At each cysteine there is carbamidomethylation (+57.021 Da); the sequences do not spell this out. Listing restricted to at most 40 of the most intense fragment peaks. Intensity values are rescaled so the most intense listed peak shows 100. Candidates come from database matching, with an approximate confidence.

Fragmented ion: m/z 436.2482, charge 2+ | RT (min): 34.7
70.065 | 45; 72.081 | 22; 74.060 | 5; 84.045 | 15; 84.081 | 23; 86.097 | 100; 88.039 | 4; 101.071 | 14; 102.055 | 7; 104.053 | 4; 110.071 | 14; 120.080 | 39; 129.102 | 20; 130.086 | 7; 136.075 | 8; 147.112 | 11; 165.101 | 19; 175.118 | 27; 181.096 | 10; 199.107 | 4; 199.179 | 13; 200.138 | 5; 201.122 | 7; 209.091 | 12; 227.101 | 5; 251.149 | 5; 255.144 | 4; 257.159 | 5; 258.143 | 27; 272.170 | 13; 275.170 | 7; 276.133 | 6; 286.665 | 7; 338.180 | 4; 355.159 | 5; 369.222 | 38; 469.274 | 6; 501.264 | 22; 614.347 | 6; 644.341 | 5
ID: SGLLPEQK
Confidence: near certain
Mods: none; Chemical formula: C38H66N10O13; Calculated monoisotopic mass: 870.4811 Da; Error: +0.9 ppm; Explained intensity: 52%; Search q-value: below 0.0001; Precursor neutral mass: 870.482 Da; Order not fixed by the main ion series: S1-L3, P5-E6
Fragment ions:
70.065,P immonium
84.045,E-H2O immonium
84.081,K-NH3 immonium
86.097,L/I immonium
101.071,Q immonium
102.055,E immonium
129.102,y1-H2O+
130.086,y1-NH3+
147.112,y1+
257.159,y2-H2O+
258.143,b3+
275.170,y2+
355.159,int. PEQ
501.264,y4+
614.347,y5+

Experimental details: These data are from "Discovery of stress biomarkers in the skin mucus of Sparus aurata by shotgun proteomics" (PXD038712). This one is from Sparus aurata. Recorded for this sample: material: skin mucus; treatment: hypoxia. The peptides come from proteins digested with trypsin. The mass spectrometer used for acquisition was Q Exactive.